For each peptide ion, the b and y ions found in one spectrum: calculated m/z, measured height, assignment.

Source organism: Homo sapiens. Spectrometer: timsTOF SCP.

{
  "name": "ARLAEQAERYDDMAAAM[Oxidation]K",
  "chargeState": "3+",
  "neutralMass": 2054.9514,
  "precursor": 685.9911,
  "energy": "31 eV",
  "mz": [955.430, 881.912, 869.448, 846.394, 810.875, 775.357, 758.332, 709.837, 652.323, 638.300, 541.309, 507.260, 365.185, 294.148],
  "intensity": [0.54, 0.47, 0.25, 0.91, 0.87, 0.67, 0.71, 0.80, 1.00, 0.23, 0.58, 0.70, 0.64, 0.45],
  "ann": ["b17^2+", "b16^2+", "b8", "b15^2+", "b14^2+", "b13^2+", "y13^2+", "b12^2+", "b11^2+", "y6", "b5", "y5", "y3", "y2"]
}

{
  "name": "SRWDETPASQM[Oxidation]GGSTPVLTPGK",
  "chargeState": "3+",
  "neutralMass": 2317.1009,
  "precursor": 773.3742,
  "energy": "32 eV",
  "mz": [1013.563, 1009.468, 958.944, 943.427, 899.520, 812.488, 775.337, 772.393, 711.440, 674.289, 653.280, 644.832, 580.803, 515.319, 402.235, 356.224, 301.187],
  "intensity": [0.21, 0.70, 0.50, 0.29, 0.54, 0.50, 0.28, 0.57, 1.00, 0.31, 0.59, 0.56, 0.62, 0.23, 0.61, 0.56, 0.88],
  "ann": ["y11", "b19^2+", "b18^2+", "b8", "y9", "y8", "b6", "y16^2+", "y7", "b5", "b11^2+", "y13^2+", "y12^2+", "y5", "y4", "y7^2+", "y3"]
}

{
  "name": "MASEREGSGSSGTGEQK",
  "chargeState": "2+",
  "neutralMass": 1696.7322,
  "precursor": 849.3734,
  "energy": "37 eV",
  "mz": [850.390, 793.369, 706.337, 619.305, 575.261, 461.235],
  "intensity": [0.91, 0.79, 0.68, 0.20, 0.61, 1.00],
  "ann": ["y9", "y8", "y7", "y6", "b5", "y4"]
}

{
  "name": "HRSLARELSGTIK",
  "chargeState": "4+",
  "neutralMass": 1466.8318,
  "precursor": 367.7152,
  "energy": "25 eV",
  "mz": [618.382, 604.828, 554.305, 525.794, 505.298, 494.283, 482.278, 425.736, 361.214],
  "intensity": [0.61, 0.63, 0.71, 0.82, 0.29, 0.50, 0.91, 0.88, 1.00],
  "ann": ["y6", "b11^2+", "b10^2+", "b9^2+", "y5", "b4", "b8^2+", "b7^2+", "b6^2+"]
}

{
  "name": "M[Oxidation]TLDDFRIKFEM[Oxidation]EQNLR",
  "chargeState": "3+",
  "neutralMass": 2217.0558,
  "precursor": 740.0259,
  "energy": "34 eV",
  "mz": [1022.479, 985.494, 928.952, 871.438, 740.390, 706.848, 659.347, 568.792, 530.305, 477.201, 402.246],
  "intensity": [0.74, 0.83, 0.66, 0.10, 0.07, 0.73, 0.41, 0.41, 0.45, 1.00, 0.40],
  "ann": ["b16^2+", "y15^2+", "y14^2+", "y13^2+", "y11^2+", "b11^2+", "y5", "b9^2+", "y4", "b4", "y3"]
}